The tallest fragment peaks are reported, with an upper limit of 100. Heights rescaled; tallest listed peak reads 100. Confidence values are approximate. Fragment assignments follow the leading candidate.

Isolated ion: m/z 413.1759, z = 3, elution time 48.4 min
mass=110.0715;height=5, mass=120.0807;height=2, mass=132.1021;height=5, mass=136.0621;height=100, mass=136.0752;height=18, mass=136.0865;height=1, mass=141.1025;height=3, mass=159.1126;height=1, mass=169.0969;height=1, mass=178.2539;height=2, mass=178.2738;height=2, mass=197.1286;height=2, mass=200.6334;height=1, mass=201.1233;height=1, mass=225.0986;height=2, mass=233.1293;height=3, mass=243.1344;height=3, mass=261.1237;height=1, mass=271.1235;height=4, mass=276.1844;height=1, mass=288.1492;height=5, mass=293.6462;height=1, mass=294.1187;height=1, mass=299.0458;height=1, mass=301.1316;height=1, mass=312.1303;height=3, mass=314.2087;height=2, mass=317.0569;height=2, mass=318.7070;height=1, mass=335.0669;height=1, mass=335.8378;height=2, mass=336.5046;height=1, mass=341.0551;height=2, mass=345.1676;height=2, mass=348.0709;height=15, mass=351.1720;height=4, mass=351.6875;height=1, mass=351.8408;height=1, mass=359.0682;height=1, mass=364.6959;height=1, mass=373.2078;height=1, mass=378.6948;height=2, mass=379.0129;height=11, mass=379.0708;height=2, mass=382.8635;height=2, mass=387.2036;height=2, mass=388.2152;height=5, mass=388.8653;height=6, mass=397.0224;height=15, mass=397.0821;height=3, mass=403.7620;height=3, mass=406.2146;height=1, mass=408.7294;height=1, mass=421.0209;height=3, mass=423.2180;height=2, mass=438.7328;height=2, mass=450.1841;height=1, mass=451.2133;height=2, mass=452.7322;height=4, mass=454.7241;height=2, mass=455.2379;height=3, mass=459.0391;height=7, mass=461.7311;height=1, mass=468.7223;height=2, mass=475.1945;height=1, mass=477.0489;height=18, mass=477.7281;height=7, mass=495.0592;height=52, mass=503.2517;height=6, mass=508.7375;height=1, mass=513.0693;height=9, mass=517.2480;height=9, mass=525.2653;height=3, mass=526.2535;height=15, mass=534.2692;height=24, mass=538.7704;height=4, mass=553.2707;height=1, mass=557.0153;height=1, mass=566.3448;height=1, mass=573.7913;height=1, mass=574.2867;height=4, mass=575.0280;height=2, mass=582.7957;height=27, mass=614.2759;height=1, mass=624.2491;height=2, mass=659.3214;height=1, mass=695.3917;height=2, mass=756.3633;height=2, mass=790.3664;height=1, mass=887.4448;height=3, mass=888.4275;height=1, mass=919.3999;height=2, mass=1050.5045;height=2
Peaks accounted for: 450.18 [y3], 624.25 [y5], 288.15 [b2], 451.21 [b3], 614.28 [b4], 271.12 [b2-17], 136.06 [b2-17^2], 423.22 [a3], 294.12 [internal SSH-18], 312.13 [internal SSH], 475.19 [internal YSSH], 110.07 [immonium H], 136.08 [immonium Y]
Top candidate: MRYYSSHYM
Estimated confidence: highly likely, 90%
Formula: C55H76N14O15S2
Precursor error: +0.2 ppm
Intensity explained: 29%
Cleavages seen: 4 of 8
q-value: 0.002
Organism: Homo sapiens
Precursor neutral mass: 1236.506 Da

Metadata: The sample analysed here came from Homo sapiens. The sample: clinical group: acute myeloid leukemia; extract: HLA-bound peptides (immunoprecipitation). Keep in mind that nobody digested this sample with a protease before measuring it. Fragmentation mode: HCD.